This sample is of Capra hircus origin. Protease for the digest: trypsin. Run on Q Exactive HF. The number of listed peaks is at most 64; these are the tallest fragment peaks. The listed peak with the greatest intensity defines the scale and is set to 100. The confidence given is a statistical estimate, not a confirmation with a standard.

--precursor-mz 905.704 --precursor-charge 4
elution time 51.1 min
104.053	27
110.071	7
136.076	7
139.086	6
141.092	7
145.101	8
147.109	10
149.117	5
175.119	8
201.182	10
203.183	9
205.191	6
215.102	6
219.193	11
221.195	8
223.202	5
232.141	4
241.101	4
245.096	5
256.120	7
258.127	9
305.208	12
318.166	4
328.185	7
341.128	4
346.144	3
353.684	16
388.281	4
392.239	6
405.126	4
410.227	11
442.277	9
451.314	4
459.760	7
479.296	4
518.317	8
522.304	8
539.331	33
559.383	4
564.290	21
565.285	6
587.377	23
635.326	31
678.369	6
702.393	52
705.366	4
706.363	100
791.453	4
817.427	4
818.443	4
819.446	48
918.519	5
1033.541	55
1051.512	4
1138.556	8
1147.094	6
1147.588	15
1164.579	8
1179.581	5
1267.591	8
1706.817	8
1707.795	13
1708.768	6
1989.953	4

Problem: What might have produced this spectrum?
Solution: (itraq8)-SGDAAIVDMVPGK(itraq8)PM(ox)C(cam)VESFSDYPPLGR
Assignment confidence: probable, 95%

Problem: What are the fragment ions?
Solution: 706.363 -> b5, 1033.541 -> b8, 702.393 -> y6, 819.446 -> b6, 539.331 -> y5, 635.326 -> b4, 104.053 -> immonium M, 587.377 -> PGK(itraq8) internal, 564.290 -> b3, 442.277 -> y4, 522.304 -> y5-NH3, 1164.579 -> b9, 1138.556 -> y10, 1267.591 -> y11, 175.119 -> y1, 328.185 -> IVD internal, 136.076 -> immonium Y, 215.102 -> VD internal, 678.369 -> a5, 392.239 -> b1, 918.519 -> b7, 245.096 -> PM(ox) internal, 791.453 -> a6, 232.141 -> y2, 1051.512 -> y9, 817.427 -> y7, 405.126 -> PM(ox)C(cam) internal, 346.144 -> VDM internal

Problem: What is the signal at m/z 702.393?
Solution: The signal at m/z 702.393 is annotated y6: the last 6 residues (YPPLGR), charge 1+.

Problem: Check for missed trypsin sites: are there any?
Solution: It has none.

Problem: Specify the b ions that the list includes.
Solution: b1, b3, b4, b5, b6, b7, b8 and b9.